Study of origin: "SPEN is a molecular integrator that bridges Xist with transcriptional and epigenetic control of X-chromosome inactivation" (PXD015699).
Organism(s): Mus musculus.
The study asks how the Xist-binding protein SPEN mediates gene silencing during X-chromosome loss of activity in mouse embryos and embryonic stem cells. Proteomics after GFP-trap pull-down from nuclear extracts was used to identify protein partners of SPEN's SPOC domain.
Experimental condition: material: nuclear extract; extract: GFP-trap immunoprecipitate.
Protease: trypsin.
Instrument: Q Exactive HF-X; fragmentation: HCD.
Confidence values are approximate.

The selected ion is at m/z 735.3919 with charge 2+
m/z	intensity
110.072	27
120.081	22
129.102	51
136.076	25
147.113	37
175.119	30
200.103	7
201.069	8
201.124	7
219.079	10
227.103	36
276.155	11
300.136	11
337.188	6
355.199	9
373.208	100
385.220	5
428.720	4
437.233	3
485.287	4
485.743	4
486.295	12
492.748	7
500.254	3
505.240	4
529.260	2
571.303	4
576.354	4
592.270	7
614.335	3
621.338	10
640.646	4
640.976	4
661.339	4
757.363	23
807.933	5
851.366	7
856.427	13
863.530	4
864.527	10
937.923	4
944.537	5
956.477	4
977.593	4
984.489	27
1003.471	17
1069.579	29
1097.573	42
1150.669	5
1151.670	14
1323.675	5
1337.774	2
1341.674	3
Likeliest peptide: LDRWADVQLPEK [0.99]
Formula: C66H104N18O20 | Precursor mass error: +1.2 ppm | Cleavages seen: 9 of 11 | From protein: Putative helicase MOV-10 (Mov10, P23249) | Location: 79-90 | Species: Mus musculus
Identified fragments:
- y3, 373.21
- y1-H2O, 129.10
- b9, 1097.57
- y1, 147.11
- int PE, 227.10
- a9, 1069.58
- b8, 984.49
- b6, 757.36
- b7, 856.43
- y4, 486.30
- y2, 276.16
- y10(2+), 621.34
- y3-H2O, 355.20
- b8(2+), 492.75
- a2, 201.12
- b11, 1323.68
- b3, 385.22
- b4, 571.30
- b7(2+), 428.72